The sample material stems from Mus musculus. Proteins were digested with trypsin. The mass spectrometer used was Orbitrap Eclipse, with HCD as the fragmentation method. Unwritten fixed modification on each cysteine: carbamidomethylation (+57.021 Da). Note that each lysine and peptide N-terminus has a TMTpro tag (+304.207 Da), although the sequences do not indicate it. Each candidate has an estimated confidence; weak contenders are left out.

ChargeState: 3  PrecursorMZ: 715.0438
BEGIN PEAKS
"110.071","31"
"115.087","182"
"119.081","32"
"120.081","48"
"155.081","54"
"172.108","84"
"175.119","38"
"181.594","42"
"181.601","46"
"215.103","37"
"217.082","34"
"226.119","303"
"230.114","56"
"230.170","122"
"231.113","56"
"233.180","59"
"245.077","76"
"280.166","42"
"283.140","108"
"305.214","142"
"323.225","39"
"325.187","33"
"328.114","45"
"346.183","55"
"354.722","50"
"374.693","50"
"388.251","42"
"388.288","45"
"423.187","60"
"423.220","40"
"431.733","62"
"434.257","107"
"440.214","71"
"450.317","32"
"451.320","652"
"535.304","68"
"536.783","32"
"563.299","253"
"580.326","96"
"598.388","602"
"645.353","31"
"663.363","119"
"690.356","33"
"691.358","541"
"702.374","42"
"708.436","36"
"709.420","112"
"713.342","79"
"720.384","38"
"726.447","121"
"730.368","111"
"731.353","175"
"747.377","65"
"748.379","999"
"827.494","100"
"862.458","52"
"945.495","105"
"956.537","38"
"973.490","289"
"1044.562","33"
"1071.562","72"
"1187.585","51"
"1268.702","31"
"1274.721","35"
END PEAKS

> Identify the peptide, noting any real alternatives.
  T(+27.99)EQGPQVDETQFK	0.90

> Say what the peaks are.
b4 748.379
y1 451.320
y2 598.388
b3 691.358
internal-PQ 226.119
b6 973.490
b2 563.299
b4-NH3 731.353
whole tag 305.214
y3 726.447
a3 663.363
y3-NH3 709.420
b4-H2O 730.368
internal-QGP 283.140
b1 434.257
a6 945.495
y4 827.494
internal-DE 245.077
y6 1071.562
internal-PQVD 440.214
a2 535.304
internal-TQ 230.114
internal-GP 155.081
b8 1187.585
imm. F 120.081
y5 956.537
a4 720.384
internal-VD 215.103
y3-H2O 708.436
internal-DE-CO 217.082
internal-PQV 325.187

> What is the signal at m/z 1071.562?
The ion y6 gives the peak at m/z 1071.562; it corresponds to the last 6 residues (DETQFK), charge 1+.

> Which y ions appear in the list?
y1, y2, y3, y4, y5 and y6.

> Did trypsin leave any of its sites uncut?
Missed cleavages: none.

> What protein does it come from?
Aldehyde dehydrogenase, mitochondrial (Aldh2, P47738), residues 358 to 370.